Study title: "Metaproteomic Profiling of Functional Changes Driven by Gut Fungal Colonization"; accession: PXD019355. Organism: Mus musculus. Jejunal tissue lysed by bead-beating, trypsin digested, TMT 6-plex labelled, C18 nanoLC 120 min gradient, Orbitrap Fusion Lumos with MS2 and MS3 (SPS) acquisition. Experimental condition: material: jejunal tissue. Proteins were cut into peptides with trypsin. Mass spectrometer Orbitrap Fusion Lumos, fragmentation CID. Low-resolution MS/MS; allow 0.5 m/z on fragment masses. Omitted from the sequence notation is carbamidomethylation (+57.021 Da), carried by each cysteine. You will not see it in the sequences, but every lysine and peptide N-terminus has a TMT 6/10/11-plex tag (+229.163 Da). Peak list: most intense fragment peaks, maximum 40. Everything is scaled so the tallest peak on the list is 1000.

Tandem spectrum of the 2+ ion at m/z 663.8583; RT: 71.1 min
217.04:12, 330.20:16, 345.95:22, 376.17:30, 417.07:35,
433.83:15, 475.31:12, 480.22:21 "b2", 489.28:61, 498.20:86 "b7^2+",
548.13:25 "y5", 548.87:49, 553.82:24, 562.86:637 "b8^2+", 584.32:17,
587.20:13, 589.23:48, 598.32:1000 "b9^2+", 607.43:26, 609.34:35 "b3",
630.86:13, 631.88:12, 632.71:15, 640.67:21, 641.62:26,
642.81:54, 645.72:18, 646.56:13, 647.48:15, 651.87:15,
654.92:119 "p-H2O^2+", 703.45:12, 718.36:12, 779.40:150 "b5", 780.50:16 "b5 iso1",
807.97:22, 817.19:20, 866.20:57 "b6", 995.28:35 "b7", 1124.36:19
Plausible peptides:
1. HLEGLSEEAI (prob. 99%)
Molecular formula: C55[13C]4H96N13[15N]O20 | Matched intensity: 76% | Cleavage: one end was not made by the enzyme